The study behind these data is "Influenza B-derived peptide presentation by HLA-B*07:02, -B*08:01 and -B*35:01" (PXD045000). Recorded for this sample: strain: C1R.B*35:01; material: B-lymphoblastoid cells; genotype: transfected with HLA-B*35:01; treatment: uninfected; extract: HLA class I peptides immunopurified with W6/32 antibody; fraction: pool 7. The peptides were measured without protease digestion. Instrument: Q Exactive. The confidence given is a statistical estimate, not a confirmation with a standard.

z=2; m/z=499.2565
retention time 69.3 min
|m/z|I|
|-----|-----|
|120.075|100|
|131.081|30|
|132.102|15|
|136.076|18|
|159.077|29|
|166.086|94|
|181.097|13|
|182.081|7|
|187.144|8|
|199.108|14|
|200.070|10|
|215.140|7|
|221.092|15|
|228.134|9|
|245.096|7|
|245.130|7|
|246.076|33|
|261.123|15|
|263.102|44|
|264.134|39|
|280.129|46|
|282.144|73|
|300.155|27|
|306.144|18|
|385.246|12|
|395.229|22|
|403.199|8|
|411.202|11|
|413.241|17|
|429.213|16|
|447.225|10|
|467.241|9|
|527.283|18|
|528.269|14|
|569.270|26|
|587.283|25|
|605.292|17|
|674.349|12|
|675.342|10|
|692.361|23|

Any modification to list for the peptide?
Nope.

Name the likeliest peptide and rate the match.
SAFPTTINF
Confidence: very strong, 99%
Could also be: none in contention

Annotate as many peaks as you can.
131.081 [a2]; 159.077 [b2]; 166.086 [y1]; 263.102 [y2-NH3]; 280.129 [y2]; 282.144 [PTT-H2O internal]; 300.155 [PTT internal]; 306.144 [b3]; 403.199 [b4]; 413.241 [PTTI internal]; 447.225 [FPTT internal]; 527.283 [PTTIN internal]; 587.283 [b6-H2O]; 605.292 [b6]; 674.349 [y6-H2O]; 692.361 [y6]

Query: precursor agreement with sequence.
The theoretical m/z is 499.2531, which gives an error of +6.8 ppm.

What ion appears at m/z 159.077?
At m/z 159.077: b2, corresponding to the first 2 residues (SA), charge 1+.

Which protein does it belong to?
Melanoma-associated antigen 1 (MAGEA1, P43355), residues 62 to 70.

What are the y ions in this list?
y1, y2 and y6.